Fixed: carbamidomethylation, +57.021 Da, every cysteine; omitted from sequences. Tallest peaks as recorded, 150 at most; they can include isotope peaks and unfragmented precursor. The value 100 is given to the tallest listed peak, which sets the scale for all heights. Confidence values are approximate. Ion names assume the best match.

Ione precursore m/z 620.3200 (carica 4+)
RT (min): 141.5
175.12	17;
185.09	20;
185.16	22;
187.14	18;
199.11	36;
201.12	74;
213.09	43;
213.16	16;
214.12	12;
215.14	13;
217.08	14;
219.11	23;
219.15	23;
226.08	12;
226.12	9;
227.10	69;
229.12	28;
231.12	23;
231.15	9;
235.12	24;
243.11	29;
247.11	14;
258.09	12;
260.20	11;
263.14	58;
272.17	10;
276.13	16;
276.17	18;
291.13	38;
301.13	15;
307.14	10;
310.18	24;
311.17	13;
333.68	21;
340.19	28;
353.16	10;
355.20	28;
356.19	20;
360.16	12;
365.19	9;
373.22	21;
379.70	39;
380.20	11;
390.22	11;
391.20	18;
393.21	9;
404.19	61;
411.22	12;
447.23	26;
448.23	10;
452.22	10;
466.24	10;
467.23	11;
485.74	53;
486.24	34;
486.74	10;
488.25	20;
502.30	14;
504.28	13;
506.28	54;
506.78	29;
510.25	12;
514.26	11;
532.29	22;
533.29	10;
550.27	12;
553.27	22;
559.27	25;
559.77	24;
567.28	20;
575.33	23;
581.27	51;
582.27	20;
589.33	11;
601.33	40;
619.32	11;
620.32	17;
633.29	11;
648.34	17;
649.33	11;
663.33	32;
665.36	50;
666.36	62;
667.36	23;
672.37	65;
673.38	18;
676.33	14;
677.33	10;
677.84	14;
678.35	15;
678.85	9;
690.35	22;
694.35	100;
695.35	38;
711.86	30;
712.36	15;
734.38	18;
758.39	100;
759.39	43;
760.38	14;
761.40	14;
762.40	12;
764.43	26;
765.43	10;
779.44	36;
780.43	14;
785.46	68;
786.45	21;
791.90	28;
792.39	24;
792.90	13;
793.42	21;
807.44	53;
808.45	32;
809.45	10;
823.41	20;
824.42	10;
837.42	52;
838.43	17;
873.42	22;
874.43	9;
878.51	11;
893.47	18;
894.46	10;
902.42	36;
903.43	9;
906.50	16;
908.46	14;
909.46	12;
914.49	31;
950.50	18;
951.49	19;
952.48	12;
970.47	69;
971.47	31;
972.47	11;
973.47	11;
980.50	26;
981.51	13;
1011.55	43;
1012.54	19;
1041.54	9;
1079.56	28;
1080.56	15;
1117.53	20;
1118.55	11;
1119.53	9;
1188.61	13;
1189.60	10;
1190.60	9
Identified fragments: 307.14 y2, 404.19 y3, 532.29 y4, 758.39 y6, 379.70 y6++, 873.42 y7, 970.47 y8, 485.74 y8++, 1117.53 y9, 559.27 y9++, 229.12 b2, 467.23 b4, 581.27 b5, 291.13 b5++, 694.35 b6, 807.44 b7, 906.50 b8, 550.27 y9-H2O++, 672.37 b12-H2O++, 201.12 a2, 553.27 a5, 666.36 a6, 779.44 a7, 878.51 a8, 620.32 prec++++, 353.16 int THN, 355.20 int PEK, 360.16 int FPD, 365.19 int HNI, 466.24 int THNI, 567.28 int PDPEK, 380.20 y6++ isotope, 486.24 y8++ isotope, 486.74 y8++ 2nd isotope, 533.29 y4 isotope, 559.77 y9++ isotope, 582.27 b5 isotope, 667.36 a6 isotope, 695.35 b6 isotope, 759.39 y6 isotope, 808.45 b7 isotope, 809.45 b7 2nd isotope, 971.47 y8 isotope, 972.47 y8 2nd isotope
Candidate peptides:
#1 IDTHNIIVNQ(+0.98)LVFPDPEKPCK (40%)
#2 IDTHNIIVN(+0.98)QLVFPDPEKPCK (40%)
#3 IDTHNIIVNQLVFPDPEKPCK picked at isotope +1 (20%)
Source protein: ATPase GET3 (GET3, O43681)
Location: 270-290
Measured neutral mass: 2477.251 Da

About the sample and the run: Sample: Homo sapiens. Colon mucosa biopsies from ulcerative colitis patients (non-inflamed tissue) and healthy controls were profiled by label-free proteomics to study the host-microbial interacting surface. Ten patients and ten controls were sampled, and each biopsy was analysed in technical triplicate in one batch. Sample details: material: colon mucosa biopsy (sigmoid); clinical group: ulcerative colitis (non-inflamed tissue); method: nanoLC C18, Q Exactive Plus, positive DDA, label-free. enzyme=trypsin. Acquired with HCD fragmentation.